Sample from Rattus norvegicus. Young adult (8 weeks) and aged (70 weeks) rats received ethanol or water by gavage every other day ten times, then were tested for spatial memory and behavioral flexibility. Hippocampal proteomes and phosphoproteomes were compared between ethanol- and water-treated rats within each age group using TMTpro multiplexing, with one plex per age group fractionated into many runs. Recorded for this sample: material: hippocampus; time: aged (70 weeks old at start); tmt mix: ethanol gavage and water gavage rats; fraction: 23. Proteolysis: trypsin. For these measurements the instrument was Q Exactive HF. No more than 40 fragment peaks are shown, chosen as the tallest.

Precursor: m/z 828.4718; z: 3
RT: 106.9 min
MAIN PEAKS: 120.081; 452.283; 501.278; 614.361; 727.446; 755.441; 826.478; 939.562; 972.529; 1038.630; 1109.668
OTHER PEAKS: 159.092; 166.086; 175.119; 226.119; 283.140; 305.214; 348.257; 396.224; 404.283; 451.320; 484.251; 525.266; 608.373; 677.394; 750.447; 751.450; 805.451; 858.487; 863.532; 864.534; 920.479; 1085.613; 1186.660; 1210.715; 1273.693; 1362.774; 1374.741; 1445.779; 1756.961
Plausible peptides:
1. (+304.21)-VFGFAIVATSTLNMLIPSAAR - almost certain, 99%
Elemental formula: C108[13C]7H188N26[15N]2O30S; Theoretical neutral mass: 2482.3942 Da; Precursor mass error: -0.3 ppm; Share of listed intensity explained: 79%; Cleavages seen: 16 of 20; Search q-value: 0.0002; Protein match: Vesicular glutamate transporter 1 (Slc17a7, Q62634); Organism: Rattus norvegicus; Residues the ladder does not order: F2-G3, P17-A20
What each peak is: immonium F = 120.081, y1 = 175.119, intact tag = 305.214, b1 = 404.283, y5-NH3 = 484.251, y5 = 501.278, b3 = 608.373, y6 = 614.361, y7 = 727.446, b4 = 755.441, b5 = 826.478, y8 = 858.487, b6 = 939.562, y9 = 972.529, b7 = 1038.630, y10 = 1085.613, b8 = 1109.668, y11 = 1186.660, b9 = 1210.715, y12 = 1273.693, y13 = 1374.741, y14 = 1445.779, b14 = 1756.961